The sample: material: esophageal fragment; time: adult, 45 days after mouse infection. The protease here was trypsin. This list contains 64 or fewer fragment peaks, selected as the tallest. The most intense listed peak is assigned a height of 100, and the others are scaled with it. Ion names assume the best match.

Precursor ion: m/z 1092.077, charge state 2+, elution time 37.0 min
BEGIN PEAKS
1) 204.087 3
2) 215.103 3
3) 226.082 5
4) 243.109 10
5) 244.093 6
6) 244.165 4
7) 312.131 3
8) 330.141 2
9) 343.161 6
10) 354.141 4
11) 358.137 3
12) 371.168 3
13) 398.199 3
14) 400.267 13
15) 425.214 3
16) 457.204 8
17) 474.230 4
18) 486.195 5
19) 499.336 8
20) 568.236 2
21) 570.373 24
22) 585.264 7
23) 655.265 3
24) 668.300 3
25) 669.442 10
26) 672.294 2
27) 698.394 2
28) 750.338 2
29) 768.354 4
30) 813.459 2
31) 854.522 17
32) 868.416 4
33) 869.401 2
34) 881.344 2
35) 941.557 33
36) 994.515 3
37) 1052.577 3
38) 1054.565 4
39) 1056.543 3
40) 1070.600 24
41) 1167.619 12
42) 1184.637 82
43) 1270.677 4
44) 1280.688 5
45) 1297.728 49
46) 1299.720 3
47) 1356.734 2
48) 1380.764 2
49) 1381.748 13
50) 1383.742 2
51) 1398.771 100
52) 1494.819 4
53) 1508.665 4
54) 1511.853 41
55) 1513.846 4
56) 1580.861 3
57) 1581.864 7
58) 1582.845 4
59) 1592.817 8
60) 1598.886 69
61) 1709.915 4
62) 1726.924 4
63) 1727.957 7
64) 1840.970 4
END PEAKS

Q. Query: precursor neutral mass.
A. Using (m/z − 1.00728) × 2, the mass is 2182.139 Da.

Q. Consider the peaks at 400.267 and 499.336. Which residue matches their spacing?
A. Peak-to-peak difference 99.069; matches valine (V), residue mass 99.068.

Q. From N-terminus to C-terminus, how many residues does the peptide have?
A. Its length is 20 residues.

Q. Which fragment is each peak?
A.
mz,ion
244.165,y2 +PK
400.267,y3 +R
499.336,y4 +V
570.373,y5 +A
669.442,y6 +V
854.522,y8 +GQ
941.557,y9 +S
1070.600,y10 +E
1184.637,y11 +N
1297.728,y12 +L
1398.771,y13 +T
1511.853,y14 +L
1598.886,y15 +S
215.103,b2 +VD
343.161,b3 +Q
457.204,b4 +N
585.264,b5 +Q
672.294,b6 +S
1052.577,y10-H2O
1167.619,y11-NH3
1280.688,y12-NH3
1380.764,y13-H2O
1381.748,y13-NH3
1494.819,y14-NH3
1581.864,y15-NH3
1709.915,y16-NH3
568.236,b5-NH3
655.265,b6-NH3
768.354,b7-NH3
868.416,b8-H2O
869.401,b8-NH3
243.109,int QN
244.093,int DQ
312.131,int NQS-H2O
330.141,int NQS
358.137,int DQN
371.168,int QNQ
486.195,int DQNQ

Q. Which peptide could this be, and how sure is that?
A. VDQNQSLTLNESGQVAVRPK
Confidence in the match: very high, 99%

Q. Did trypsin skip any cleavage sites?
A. There are none.

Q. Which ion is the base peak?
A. You are looking at y13 at m/z 1398.771, which corresponds to the last 13 residues (TLNESGQVAVRPK), charge 1+.

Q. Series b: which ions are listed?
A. b2, b3, b4, b5 and b6.

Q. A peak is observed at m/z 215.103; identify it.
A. Identity of m/z 215.103: b2 - the first 2 residues (VD), charge 1+.